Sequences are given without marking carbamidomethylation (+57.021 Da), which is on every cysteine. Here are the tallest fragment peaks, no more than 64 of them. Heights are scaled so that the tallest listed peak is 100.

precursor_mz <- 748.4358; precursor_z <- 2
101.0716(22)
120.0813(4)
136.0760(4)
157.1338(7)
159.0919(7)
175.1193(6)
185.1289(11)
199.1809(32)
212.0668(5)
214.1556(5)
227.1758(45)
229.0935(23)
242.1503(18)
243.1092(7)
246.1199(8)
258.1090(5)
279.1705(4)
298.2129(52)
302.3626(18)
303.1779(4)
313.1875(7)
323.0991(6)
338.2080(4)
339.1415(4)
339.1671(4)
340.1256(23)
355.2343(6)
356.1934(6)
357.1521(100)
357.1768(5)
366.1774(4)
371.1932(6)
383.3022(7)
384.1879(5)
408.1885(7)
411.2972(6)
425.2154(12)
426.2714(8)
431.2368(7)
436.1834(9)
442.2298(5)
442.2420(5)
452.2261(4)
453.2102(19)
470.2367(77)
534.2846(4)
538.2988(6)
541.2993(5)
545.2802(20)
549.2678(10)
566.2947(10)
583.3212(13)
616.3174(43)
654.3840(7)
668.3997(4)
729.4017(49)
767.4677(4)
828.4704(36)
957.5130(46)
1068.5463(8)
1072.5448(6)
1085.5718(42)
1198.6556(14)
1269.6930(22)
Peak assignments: 175.1193 is y1 +R | 303.1779 is y2 +Q | 431.2368 is y3 +Q | 545.2802 is y4 +N | 616.3174 is y5 +A | 729.4017 is y6 +I | 828.4704 is y7 +V | 957.5130 is y8 +E | 1085.5718 is y9 +Q | 1198.6556 is y10 +L | 1269.6930 is y11 +A | 227.1758 is b2 +IL | 298.2129 is b3 +A | 411.2972 is b4 +L | 668.3997 is b6 +QE | 767.4677 is b7 +V | 1068.5463 is y9-NH3 | 534.2846 is y9-H2O²⁺ | 199.1809 is a2 | 383.3022 is a4 | 157.1338 is int LA-CO | 185.1289 is int LA | 214.1556 is int LQ-CO | 242.1503 is int LQ | 243.1092 is int NQ | 258.1090 is int QE | 313.1875 is int ALQ | 339.1671 is int QEV-H2O | 357.1768 is int QEV | 371.1932 is int LQE | 426.2714 is int LALQ | 442.2298 is int ALQE | 101.0716 is Q immonium
Sequence: ILALQEVIANQQR (confidence 0.99)
Bonds covered: 11 of 12
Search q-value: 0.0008
Source protein: Secreted endonuclease (JBJ86_02265, Q9S4T4)
Residues: 78-90
Taxon: Legionella pneumophila
Order not fixed by the main ion series: none

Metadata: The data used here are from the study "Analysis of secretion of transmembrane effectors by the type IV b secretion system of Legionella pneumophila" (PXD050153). The sample was prepared from Legionella pneumophila. The study asks how transmembrane-domain effectors of Legionella pneumophila are secreted by the type IVb (Dot/Icm) secretion system. Bacterial crude membranes were separated on a sucrose density gradient into 12 fractions, and fractions were analysed by in-gel digestion and LC-MS/MS to profile effector localisation. Some inner membrane samples were urea-extracted before analysis. The digesting enzyme was trypsin. Fragmentation was carried out by HCD, with Q Exactive as the instrument.